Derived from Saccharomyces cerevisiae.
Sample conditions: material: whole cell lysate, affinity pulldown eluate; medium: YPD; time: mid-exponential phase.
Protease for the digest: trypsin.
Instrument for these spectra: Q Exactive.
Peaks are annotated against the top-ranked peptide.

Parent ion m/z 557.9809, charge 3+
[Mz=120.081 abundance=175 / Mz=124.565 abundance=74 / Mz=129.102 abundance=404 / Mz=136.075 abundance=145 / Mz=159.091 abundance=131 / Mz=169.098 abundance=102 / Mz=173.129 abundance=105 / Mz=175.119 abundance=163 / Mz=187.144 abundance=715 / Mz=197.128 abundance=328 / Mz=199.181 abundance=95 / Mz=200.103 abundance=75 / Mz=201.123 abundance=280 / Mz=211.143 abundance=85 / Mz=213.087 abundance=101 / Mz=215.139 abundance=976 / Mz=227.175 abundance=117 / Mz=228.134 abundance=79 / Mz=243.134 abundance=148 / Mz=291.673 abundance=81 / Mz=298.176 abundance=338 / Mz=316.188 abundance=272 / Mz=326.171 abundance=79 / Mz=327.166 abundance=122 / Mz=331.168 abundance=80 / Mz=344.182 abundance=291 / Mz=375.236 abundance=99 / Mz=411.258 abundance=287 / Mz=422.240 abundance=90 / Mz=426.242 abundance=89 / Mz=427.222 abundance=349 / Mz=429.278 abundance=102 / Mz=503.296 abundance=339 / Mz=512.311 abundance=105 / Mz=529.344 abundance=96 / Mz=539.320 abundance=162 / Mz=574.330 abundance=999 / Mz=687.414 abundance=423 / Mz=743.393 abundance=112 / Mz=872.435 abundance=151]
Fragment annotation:
175.119: y1
215.139: a2
243.134: b2
375.236: y3
503.296: y4
574.330: y5
687.414: y6
872.435: b8
Match: EISKEVDALIAQLSR (99%)
Mods: none
Molecular formula: C72H126N20O25
Monoisotopic mass: 1670.9203 Da
Precursor error: +0.3 ppm
Backbone bonds with an ion: 7 of 14
Protein match: Serine/threonine-protein kinase YPK1 (YPK1, P12688)
Residues: 157-171